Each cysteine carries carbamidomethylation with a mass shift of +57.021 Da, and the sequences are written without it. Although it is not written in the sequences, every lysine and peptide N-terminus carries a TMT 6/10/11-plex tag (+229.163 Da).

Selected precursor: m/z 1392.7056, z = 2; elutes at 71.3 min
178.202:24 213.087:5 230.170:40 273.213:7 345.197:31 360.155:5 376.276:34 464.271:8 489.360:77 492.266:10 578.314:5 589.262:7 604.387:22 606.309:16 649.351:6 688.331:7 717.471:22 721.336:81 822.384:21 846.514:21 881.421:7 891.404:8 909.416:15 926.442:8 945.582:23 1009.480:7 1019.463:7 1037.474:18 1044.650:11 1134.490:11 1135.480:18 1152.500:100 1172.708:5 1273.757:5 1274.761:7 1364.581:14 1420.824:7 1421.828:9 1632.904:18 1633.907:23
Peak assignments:
* 213.087 = internal DP
* 230.170 = intact tag
* 345.197 = b1
* 360.155 = internal PDF
* 376.276 = y1
* 464.271 = a2
* 489.360 = y2
* 492.266 = b2
* 578.314 = a3
* 589.262 = internal PDFTQ
* 604.387 = y3
* 606.309 = b3
* 688.331 = internal PDFTQV
* 717.471 = y4
* 721.336 = b4
* 822.384 = b5
* 846.514 = y5
* 881.421 = a6
* 891.404 = b6-H2O
* 909.416 = b6
* 945.582 = y6
* 1009.480 = a7
* 1019.463 = b7-H2O
* 1037.474 = b7
* 1044.650 = y7
* 1134.490 = b8-H2O
* 1135.480 = b8-NH3
* 1152.500 = b8
* 1172.708 = y8
* 1273.757 = y9
* 1274.761 = y9 isotope
* 1364.581 = b10
* 1420.824 = y10
* 1421.828 = y10 isotope
* 1632.904 = y12
* 1633.907 = y12 isotope
Possible identities:
1. DFNDTSQDPDFTQVVELDLK (99%)
Formula: C117[13C]8H192N26[15N]2O43
Calculated monoisotopic mass: 2783.3907 Da
Precursor error: +2.1 ppm
Matched intensity: 94%
Backbone bonds with an ion: 18 of 19
Species: Mus musculus
Measured neutral mass: 2783.397 Da
Order taken from the database: P9-D10

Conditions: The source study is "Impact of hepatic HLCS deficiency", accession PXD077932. Source species: Mus musculus. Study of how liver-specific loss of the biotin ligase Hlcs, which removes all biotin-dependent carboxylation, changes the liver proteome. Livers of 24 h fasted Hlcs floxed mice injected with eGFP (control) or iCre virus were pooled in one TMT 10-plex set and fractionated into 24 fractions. The sample: run type: fraction series; material: liver; genotype: Hlcs floxed; time: 24 h fasted; tmt mix: eGFP-injected control and iCre-injected Hlcs liver knockout; fraction: 15. Proteolysis: trypsin. Data were collected with HCD fragmentation on Orbitrap Fusion Lumos.